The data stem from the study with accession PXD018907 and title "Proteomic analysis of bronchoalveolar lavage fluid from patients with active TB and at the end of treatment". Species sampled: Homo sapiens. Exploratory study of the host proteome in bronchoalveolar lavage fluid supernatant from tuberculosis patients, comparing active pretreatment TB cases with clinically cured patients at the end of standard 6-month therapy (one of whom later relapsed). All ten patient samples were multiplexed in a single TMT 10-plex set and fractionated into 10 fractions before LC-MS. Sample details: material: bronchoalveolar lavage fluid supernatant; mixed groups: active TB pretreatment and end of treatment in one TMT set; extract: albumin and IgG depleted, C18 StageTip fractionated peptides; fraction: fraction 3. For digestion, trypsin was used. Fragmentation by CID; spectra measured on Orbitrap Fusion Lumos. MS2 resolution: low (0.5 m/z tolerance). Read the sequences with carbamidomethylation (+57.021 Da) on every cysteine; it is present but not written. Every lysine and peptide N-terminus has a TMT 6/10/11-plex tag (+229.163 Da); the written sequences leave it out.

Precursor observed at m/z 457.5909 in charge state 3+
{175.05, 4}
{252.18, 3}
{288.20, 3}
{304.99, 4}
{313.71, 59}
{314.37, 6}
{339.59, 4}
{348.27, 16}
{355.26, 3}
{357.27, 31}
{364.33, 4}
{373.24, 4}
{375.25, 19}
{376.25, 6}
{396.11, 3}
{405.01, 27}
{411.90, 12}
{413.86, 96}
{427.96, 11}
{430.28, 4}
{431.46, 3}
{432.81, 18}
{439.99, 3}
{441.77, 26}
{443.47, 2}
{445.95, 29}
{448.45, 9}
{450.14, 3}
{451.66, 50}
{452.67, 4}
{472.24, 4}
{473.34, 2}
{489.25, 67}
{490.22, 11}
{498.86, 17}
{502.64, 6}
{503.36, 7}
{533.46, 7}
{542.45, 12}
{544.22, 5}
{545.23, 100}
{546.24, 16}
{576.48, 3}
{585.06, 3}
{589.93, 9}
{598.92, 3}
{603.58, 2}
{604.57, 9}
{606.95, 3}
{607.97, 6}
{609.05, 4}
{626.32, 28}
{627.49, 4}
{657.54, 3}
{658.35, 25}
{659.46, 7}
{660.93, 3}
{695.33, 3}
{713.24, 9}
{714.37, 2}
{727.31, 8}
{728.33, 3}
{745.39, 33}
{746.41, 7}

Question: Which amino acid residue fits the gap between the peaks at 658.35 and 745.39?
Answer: Gap: 87.04 | Match: serine (S) | Residue mass: 87.03

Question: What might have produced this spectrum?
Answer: {"SLDLSHNSLR": 0.99}

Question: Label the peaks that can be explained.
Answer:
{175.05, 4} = y1+
{252.18, 3} = unassigned
{288.20, 3} = y2+
{304.99, 4} = unassigned
{313.71, 59} = y5++
{314.37, 6} = unassigned
{339.59, 4} = unassigned
{348.27, 16} = y6-H2O++
{355.26, 3} = unassigned
{357.27, 31} = y6++
{364.33, 4} = unassigned
{373.24, 4} = unassigned
{375.25, 19} = y3+
{376.25, 6} = y3+ M+1
{396.11, 3} = unassigned
{405.01, 27} = unassigned
{411.90, 12} = unassigned
{413.86, 96} = y7++
{427.96, 11} = unassigned
{430.28, 4} = b2+
{431.46, 3} = unassigned
{432.81, 18} = b6-H2O++
{439.99, 3} = unassigned
{441.77, 26} = b6++
{443.47, 2} = unassigned
{445.95, 29} = unassigned
{448.45, 9} = unassigned
{450.14, 3} = unassigned
{451.66, 50} = prec-H2O+++
{452.67, 4} = unassigned
{472.24, 4} = y4-NH3+
{473.34, 2} = unassigned
{489.25, 67} = y4+
{490.22, 11} = y4+ M+1
{498.86, 17} = b7++
{502.64, 6} = unassigned
{503.36, 7} = unassigned
{533.46, 7} = unassigned
{542.45, 12} = b8++
{544.22, 5} = unassigned
{545.23, 100} = b3+
{546.24, 16} = b3+ M+1
{576.48, 3} = unassigned
{585.06, 3} = unassigned
{589.93, 9} = b9-H2O++
{598.92, 3} = b9++
{603.58, 2} = unassigned
{604.57, 9} = unassigned
{606.95, 3} = unassigned
{607.97, 6} = unassigned
{609.05, 4} = unassigned
{626.32, 28} = y5+
{627.49, 4} = y5+ M+1
{657.54, 3} = unassigned
{658.35, 25} = b4+
{659.46, 7} = b4+ M+1
{660.93, 3} = unassigned
{695.33, 3} = unassigned
{713.24, 9} = y6+
{714.37, 2} = y6+ M+1
{727.31, 8} = unassigned
{728.33, 3} = unassigned
{745.39, 33} = b5+
{746.41, 7} = b5+ M+1